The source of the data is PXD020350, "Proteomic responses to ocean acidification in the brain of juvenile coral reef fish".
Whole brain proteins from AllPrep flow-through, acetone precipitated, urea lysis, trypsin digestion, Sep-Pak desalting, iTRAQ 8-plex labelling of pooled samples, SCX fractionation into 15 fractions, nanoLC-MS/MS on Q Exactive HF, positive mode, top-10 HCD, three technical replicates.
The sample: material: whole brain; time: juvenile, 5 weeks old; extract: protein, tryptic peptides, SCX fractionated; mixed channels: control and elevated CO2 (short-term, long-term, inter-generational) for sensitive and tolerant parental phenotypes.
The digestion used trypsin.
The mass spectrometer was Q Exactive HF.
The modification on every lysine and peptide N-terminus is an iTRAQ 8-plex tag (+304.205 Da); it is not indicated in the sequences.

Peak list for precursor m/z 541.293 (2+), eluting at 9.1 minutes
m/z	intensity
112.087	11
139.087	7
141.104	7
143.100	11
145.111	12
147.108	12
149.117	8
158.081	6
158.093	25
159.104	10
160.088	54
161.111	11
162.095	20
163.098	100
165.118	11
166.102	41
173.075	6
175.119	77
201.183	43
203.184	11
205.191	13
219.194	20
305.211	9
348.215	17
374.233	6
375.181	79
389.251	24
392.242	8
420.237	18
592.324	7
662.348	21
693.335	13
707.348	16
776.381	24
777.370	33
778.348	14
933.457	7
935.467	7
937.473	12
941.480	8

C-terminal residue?
Residue: arginine (R).

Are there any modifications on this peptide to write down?
None to report.

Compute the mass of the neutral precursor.
The neutral mass is 1080.571 Da, from (m/z − 1.00728) × 2.

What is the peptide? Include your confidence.
1. DSADTLR - probable

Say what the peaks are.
[(175.119, "y1"), (389.251, "y3"), (662.348, "y6"), (420.237, "b1"), (693.335, "b4"), (158.093, "y1-NH3"), (776.381, "b5-H2O"), (392.242, "a1"), (112.087, "imm R-NH3"), (305.211, "cleaved tag")]

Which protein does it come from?
Neurexin 1b (A0A3Q1GWZ5), residues 504 to 510 (not unique: other genes encoding it, 2).